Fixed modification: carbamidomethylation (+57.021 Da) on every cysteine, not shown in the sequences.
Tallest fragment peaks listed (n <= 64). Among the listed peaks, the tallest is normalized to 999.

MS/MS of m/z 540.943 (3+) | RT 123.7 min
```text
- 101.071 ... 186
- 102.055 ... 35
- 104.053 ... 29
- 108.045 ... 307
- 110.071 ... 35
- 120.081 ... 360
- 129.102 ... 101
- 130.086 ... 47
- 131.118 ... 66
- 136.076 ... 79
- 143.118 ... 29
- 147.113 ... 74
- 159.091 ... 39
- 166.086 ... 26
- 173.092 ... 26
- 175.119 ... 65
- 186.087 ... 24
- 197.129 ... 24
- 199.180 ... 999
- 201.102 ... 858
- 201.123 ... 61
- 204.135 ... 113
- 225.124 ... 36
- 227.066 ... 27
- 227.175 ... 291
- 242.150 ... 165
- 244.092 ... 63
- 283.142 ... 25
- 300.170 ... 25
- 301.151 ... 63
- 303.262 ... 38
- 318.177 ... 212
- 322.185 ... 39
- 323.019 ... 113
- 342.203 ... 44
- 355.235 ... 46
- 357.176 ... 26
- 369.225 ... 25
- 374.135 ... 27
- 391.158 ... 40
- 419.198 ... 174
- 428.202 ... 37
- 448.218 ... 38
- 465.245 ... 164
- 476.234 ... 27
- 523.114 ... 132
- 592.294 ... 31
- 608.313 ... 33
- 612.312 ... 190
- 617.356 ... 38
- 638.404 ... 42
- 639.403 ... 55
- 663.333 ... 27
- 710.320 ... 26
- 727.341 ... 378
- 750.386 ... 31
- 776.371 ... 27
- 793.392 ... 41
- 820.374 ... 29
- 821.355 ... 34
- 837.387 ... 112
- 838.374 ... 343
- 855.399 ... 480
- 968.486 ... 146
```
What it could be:
#1 LQIWDTAGQER(+0.98)FR [0.15]
#2 LQLWDTAGQER(+0.98)FR [0.15]
#3 IQLWDTAGQER(+0.98)FR [0.05]
Leucine and isoleucine cannot be told apart here.
Neutral mass: 1619.807 Da
Peaks accounted for (top candidate):
101.071: Imm-Q
102.055: Imm-E
120.081: Imm-F
159.091: Imm-W
175.119: y1
225.124: b2-NH3
242.150: b2
322.185: y2
355.235: b3
608.313: y4
776.371: y6-NH3
793.392: y6

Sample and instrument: Sample origin: Homo sapiens. Sample conditions: material: brain tissue; clinical group: idiopathic Parkinson's disease. The protein sample was treated with trypsin for digestion. Precursors were fragmented using HCD; instrument: Q Exactive HF.